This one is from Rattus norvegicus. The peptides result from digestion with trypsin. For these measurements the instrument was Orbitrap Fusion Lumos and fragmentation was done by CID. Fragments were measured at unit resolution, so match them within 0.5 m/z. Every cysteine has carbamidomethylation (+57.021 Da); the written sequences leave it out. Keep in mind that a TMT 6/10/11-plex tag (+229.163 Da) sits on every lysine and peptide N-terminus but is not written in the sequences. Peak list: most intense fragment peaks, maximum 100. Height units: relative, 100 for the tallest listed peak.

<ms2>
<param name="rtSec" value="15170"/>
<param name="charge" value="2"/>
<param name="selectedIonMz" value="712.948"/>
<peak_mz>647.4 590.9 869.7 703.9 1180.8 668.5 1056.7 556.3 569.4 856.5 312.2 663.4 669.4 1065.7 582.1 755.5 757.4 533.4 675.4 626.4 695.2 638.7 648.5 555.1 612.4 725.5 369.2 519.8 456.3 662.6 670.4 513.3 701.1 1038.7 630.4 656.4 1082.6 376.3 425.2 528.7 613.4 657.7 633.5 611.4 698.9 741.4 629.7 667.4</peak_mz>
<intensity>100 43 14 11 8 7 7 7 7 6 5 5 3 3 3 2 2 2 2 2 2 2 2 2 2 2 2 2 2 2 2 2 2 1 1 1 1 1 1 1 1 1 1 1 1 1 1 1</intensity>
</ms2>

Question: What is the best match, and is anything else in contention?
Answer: LLIVSNPVDIL, probability 85%; IIIVSNPVDIL, probability 10%

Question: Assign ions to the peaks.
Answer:
y_5	556.3
y_7	757.4
y_8	856.5
b_3	569.4
b_4	668.5
b_5	755.5
b_6	869.7
b_8	1065.7
b_9	1180.8
p-H2O++	703.9
b_4 M+1	669.4

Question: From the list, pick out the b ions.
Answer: b3, b4, b5, b6, b8 and b9.

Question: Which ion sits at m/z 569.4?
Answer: m/z 569.4, ion b_3, the first 3 residues (LLI), charge 1+.

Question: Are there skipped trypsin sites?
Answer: None present.